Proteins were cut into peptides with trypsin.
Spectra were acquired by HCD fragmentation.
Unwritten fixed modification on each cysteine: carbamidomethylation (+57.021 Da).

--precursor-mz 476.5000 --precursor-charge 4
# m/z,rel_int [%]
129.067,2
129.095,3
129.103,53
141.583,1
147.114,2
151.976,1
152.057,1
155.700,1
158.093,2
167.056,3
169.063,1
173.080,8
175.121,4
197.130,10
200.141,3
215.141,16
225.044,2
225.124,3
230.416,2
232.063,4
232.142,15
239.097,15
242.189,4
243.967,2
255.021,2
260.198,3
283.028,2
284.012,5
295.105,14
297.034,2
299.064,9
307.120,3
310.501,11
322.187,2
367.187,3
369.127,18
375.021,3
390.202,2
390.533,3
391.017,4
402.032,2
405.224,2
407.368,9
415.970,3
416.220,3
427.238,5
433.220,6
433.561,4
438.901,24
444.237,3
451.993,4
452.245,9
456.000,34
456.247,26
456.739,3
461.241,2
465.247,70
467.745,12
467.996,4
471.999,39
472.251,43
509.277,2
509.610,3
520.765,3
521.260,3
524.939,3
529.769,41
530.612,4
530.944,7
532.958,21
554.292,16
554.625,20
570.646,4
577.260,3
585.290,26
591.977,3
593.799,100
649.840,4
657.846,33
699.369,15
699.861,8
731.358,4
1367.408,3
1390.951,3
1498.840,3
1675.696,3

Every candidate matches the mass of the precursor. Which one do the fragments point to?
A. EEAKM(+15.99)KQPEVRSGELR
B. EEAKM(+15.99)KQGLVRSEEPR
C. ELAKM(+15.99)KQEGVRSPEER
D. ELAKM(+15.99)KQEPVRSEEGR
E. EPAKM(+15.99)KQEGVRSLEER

Option D, ELAKM(+15.99)KQEPVRSEEGR. Matched b and y ions stand at 4 for A, 3 for B, 11 for C, 13 for D and 3 for E.

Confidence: near certain, 99%
Interpreted peaks: {"175.121": "y1", "232.142": "y2", "577.260": "y5", "367.187": "y6^2+", "465.247": "y8^2+", "310.501": "y8^3+", "529.769": "y9^2+", "593.799": "y10^2+", "657.846": "y11^2+", "438.901": "y11^3+", "731.358": "y12^2+", "530.612": "y13^3+", "554.292": "y14^3+", "415.970": "y14^4+", "158.093": "y1-17", "456.247": "y8-18^2+", "456.739": "y8-17^2+", "520.765": "y9-18^2+", "521.260": "y9-17^2+", "585.290": "y10-17^2+", "699.369": "y12-64^2+", "225.124": "b2-18", "215.141": "a2", "471.999": "precursor-18^4+", "472.251": "precursor-17^4+", "197.130": "internal-PV", "200.141": "internal-AK", "416.220": "y14^4+ 13C", "530.944": "y13^3+ 13C", "554.625": "y14^3+ 13C"}